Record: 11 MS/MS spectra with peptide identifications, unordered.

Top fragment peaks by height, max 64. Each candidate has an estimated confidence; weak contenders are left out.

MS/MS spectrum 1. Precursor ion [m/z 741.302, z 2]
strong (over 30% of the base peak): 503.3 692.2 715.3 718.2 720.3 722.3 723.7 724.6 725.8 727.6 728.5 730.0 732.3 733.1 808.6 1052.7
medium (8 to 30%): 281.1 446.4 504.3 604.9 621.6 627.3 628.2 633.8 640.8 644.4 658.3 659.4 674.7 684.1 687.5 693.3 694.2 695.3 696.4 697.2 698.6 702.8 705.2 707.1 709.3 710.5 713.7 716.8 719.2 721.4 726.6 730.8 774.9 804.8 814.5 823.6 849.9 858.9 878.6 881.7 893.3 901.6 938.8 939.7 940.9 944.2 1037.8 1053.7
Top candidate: GEEEDVEM(ox)AEEAK 0.90
Monoisotopic mass: 1480.5875 Da | Matched intensity: 6% | Organism: Selaginella moellendorffii | Residues the ladder does not order: G1-V6, E7-K13
Ions assigned: 732.3: p-H2O++, 659.4: b6

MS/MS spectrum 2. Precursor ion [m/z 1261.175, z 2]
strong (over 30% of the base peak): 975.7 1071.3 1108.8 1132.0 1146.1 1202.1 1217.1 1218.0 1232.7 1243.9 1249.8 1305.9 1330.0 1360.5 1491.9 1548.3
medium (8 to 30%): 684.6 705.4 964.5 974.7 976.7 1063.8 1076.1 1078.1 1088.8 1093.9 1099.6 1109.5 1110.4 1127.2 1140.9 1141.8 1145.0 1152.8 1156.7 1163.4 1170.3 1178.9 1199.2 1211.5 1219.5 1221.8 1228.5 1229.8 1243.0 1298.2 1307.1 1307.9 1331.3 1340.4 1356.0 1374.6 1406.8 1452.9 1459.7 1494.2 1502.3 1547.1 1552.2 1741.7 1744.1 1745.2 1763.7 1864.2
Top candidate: (pyro)-QDLPELVTLAEIGAINLSSAVTQR 0.90
Monoisotopic mass: 2520.3435 Da | Matched intensity: 18% | Organism: Selaginella moellendorffii | Residues the ladder does not order: Q1-V7, T8-A10, G13-A14, N16-R24
Ions assigned: 975.7: y9, 1330.0: y13, 1305.9: b12, 1745.2: y17 M+1, 1063.8: b10, 1744.1: y17, 976.7: y9 M+1, 1547.1: b15, 974.7: b9-H2O, 1088.8: y10

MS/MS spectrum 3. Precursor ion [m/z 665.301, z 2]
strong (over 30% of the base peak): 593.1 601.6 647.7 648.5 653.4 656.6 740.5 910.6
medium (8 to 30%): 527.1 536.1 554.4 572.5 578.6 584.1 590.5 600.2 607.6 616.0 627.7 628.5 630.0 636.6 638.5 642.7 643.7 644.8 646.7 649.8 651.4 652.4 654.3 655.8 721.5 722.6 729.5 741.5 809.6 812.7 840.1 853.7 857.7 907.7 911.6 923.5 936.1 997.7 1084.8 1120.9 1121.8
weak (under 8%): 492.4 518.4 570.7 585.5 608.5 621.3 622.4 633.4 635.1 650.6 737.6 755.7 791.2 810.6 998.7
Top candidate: SSASSGIFTDSDR 0.99
Monoisotopic mass: 1328.5844 Da | Matched intensity: 26% | Residues the ladder does not order: D10-R13
Ions assigned: 656.6: p-H2O++, 740.5: y6, 910.6: y8, 590.5: b7, 741.5: y6 M+1, 853.7: y7, 997.7: y9, 911.6: y8 M+1, 578.6: y11++, 1084.8: y10, 998.7: y9 M+1, 737.6: b8, 492.4: y4

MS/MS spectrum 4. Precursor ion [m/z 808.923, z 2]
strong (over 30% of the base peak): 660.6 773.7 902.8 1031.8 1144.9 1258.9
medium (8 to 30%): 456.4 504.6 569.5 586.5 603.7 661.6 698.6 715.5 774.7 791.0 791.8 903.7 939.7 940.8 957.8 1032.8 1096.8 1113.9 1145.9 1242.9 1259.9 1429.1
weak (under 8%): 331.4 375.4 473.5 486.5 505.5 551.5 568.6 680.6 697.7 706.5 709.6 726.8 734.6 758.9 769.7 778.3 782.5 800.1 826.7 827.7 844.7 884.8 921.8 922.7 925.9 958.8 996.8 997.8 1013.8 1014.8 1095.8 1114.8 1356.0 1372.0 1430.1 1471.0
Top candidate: TSGLNLEELGVELDK 0.99
Monoisotopic mass: 1615.8305 Da | Matched intensity: 86% | Residues the ladder does not order: none
Ions assigned: 1031.8: y9, 660.6: y6, 1258.9: y11, 902.8: y8, 1144.9: y10, 773.7: y7, 1032.8: y9 M+1, 504.6: y4, 1259.9: y11 M+1, 1113.9: b11, 1145.9: y10 M+1, 957.8: b9, 903.7: y8 M+1, 569.5: b6-NH3, 661.6: y6 M+1, 603.7: y5, 940.8: b9-NH3, 939.7: b9-H2O, 456.4: b5-NH3, 586.5: b6, 1242.9: b12, 1429.1: y13, 1096.8: b11-NH3, 698.6: b7-NH3, 774.7: y7 M+1, 568.6: b6-H2O, 1114.8: b11 M+1, 1013.8: y9-H2O, 1095.8: b11-H2O, 486.5: y4-H2O, 375.4: y3, 827.7: b8-NH3, 697.7: b7-H2O, 1356.0: b13, 826.7: b8-H2O, 844.7: b8, 996.8: b10-H2O, 1471.0: b14, 958.8: b9 M+1, 884.8: y8-H2O, 758.9: y14++, 505.5: y4 M+1, 473.5: b5, 1430.1: y13 M+1, 331.4: a4, 1372.0: y12

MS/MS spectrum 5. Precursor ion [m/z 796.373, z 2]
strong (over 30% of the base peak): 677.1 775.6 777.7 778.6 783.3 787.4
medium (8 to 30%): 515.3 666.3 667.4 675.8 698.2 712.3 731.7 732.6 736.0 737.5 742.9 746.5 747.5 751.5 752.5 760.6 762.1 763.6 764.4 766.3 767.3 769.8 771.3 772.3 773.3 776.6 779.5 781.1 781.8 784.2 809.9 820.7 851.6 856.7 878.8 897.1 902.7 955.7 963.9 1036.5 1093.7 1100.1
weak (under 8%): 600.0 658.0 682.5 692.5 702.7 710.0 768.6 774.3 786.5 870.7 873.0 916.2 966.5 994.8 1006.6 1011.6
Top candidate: LEQQGTDQELM(ox)AGR 0.90
Monoisotopic mass: 1590.7308 Da | Matched intensity: 8% | Residues the ladder does not order: L1-G5, T6-Q8, E9-R14
Ions assigned: 787.4: p-H2O++, 1036.5: y9, 692.5: y6, 1011.6: b9-H2O

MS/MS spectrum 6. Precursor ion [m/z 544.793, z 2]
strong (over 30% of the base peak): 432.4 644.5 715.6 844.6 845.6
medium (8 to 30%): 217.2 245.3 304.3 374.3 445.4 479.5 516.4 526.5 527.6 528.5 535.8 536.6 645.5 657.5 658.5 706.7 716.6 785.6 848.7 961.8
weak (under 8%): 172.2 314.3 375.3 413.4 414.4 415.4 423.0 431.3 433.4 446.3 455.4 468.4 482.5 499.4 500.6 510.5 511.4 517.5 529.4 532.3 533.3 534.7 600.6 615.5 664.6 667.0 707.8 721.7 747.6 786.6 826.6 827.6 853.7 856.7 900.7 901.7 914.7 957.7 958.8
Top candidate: MLEAVIQER 0.99
Monoisotopic mass: 1087.5696 Da | Matched intensity: 72% | Residues the ladder does not order: V5-I6
Ions assigned: 844.6: y7, 715.6: y6, 845.6: y7 M+1, 644.5: y5, 432.4: y3, 445.4: b4, 657.5: b6, 516.4: a5, 535.8: p-H2O++, 716.6: y6 M+1, 217.2: a2, 374.3: b3, 245.3: b2, 645.5: y5 M+1, 304.3: y2, 479.5: y8++, 528.5: y4-NH3, 658.5: b6 M+1, 785.6: b7, 423.0: y7++, 957.7: y8, 433.4: y3 M+1, 786.6: b7 M+1, 446.3: b4 M+1, 958.8: y8 M+1, 914.7: b8, 415.4: y3-NH3, 375.3: b3 M+1, 529.4: y4-NH3 M+1, 826.6: y7-H2O

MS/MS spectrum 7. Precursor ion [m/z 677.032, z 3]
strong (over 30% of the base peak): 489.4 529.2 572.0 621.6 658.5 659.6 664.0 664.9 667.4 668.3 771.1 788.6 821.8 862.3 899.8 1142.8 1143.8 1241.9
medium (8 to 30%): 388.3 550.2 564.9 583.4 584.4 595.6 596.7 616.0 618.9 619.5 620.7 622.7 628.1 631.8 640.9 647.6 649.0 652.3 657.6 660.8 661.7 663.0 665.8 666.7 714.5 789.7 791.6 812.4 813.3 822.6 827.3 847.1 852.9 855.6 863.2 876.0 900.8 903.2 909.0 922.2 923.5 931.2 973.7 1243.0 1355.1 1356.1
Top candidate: APPSTFLEADLVLWTVGGR 0.90
Monoisotopic mass: 2028.0680 Da | Matched intensity: 39% | Residues the ladder does not order: A1-P2, P3-L7, E8-L11, L13-W14, V16-G17, G18-R19
Ions assigned: 862.3: b16-H2O++, 621.6: b12++, 821.8: b15++, 771.1: b14++, 658.5: y12++, 899.8: b17++, 572.0: b11++, 788.6: y7, 1142.8: b11, 489.4: y5, 714.5: b7, 388.3: y4, 789.7: y7 M+1, 931.2: y17++, 583.4: b6-H2O

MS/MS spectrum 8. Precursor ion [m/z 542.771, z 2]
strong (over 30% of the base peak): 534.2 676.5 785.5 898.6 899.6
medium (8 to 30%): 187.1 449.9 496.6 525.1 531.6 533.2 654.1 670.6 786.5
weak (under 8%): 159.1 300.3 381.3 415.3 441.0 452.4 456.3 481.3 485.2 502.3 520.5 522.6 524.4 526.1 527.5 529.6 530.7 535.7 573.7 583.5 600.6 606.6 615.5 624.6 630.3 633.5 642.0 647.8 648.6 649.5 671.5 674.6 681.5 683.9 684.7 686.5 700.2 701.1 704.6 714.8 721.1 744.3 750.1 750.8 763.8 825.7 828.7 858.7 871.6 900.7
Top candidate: SVIDSMAYAK 0.99
Monoisotopic mass: 1083.5270 Da | Matched intensity: 55% | Residues the ladder does not order: S1-V2, Y8-K10
Ions assigned: 898.6: y8, 899.6: y8 M+1, 785.5: y7, 534.2: p-H2O++, 449.9: y8++, 786.5: y7 M+1, 670.6: y6, 187.1: b2, 633.5: b6, 452.4: y4, 704.6: b7, 300.3: b3, 381.3: y3, 583.5: y5, 415.3: b4, 671.5: y6 M+1, 615.5: b6-H2O, 686.5: b7-H2O, 502.3: b5

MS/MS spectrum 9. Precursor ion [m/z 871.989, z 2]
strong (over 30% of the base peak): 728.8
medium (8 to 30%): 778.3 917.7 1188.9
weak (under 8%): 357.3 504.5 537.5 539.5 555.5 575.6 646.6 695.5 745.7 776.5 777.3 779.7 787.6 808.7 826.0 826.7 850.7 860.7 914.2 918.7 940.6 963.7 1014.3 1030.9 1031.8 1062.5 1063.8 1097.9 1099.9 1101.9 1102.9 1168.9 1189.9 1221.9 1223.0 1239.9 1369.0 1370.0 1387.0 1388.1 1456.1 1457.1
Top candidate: TSVPGISAIGDVAAFPLK 0.99
Monoisotopic mass: 1741.9614 Da | Matched intensity: 84% | Residues the ladder does not order: T1-S2, P4-I6, P16-K18
Ions assigned: 728.8: y15++, 1188.9: y12, 917.7: y9, 778.3: y16++, 1456.1: y15, 1030.9: y10, 1189.9: y12 M+1, 1101.9: y11, 826.7: b9, 808.7: b9-H2O, 1457.1: y15 M+1, 504.5: y4, 1369.0: b15-H2O, 1387.0: b15, 918.7: y9 M+1, 1168.9: b13, 1239.9: b14, 1031.8: y10 M+1, 860.7: y8, 575.6: y5, 1102.9: y11 M+1, 646.6: y6, 745.7: y7, 1370.0: b15-H2O M+1, 1388.1: b15 M+1

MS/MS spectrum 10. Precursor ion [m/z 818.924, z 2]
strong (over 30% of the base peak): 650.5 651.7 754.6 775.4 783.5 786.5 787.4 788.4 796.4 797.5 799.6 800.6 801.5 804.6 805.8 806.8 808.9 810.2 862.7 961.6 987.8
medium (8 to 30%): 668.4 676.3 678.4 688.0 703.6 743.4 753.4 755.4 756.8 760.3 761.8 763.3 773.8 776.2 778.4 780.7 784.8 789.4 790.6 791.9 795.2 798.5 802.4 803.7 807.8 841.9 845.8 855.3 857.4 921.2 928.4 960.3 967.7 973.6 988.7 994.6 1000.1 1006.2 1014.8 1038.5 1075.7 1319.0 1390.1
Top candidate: KPGGFYPDGASGAIATK 0.85; something else 0.15
Monoisotopic mass: 1635.8257 Da | Matched intensity: 18% | Organism: Selaginella moellendorffii | Residues the ladder does not order: K1-Y6, P7-D8, G9-I14, A15-K17
Ions assigned: 810.2: p-H2O++, 987.8: y11, 775.4: y9, 862.7: b8, 650.5: b6, 988.7: y11 M+1, 1319.0: b14, 973.6: b10-NH3

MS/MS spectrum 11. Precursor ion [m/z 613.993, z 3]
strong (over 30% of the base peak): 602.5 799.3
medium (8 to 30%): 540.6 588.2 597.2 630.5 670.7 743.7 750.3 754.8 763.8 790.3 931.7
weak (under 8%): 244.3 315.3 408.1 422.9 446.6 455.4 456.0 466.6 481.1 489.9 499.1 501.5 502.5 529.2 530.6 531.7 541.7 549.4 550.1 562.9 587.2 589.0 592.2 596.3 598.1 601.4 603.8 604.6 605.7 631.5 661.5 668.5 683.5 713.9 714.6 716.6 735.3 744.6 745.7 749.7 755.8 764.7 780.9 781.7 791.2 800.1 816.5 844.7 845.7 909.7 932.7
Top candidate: SQIHAMLQSTLESVAPK 0.99
Monoisotopic mass: 1838.9560 Da | Matched intensity: 52% | Residues the ladder does not order: S1-M6, S13-V14, P16-K17
Ions assigned: 799.3: b15++, 597.2: b11-H2O++, 630.5: y6, 743.7: y7, 540.6: b10-H2O++, 754.8: b14-H2O++, 790.3: b15-H2O++, 763.8: b14++, 670.7: b12++, 931.7: y9, 501.5: y5, 631.5: y6 M+1, 549.4: b10++, 781.7: b7, 744.6: y7 M+1, 844.7: y8, 455.4: b8++, 315.3: y3, 909.7: b8, 244.3: y2, 932.7: y9 M+1, 530.6: y10++, 587.2: y11++, 668.5: b6, 502.5: y5 M+1, 845.7: y8 M+1

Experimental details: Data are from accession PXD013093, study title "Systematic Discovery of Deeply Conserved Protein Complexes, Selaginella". Species: Selaginella moellendorffii. Proteolytic enzyme: trypsin. The mass spectrometer used for acquisition was Orbitrap Fusion Lumos. Fragment masses are of low resolution, good to about 0.5 m/z.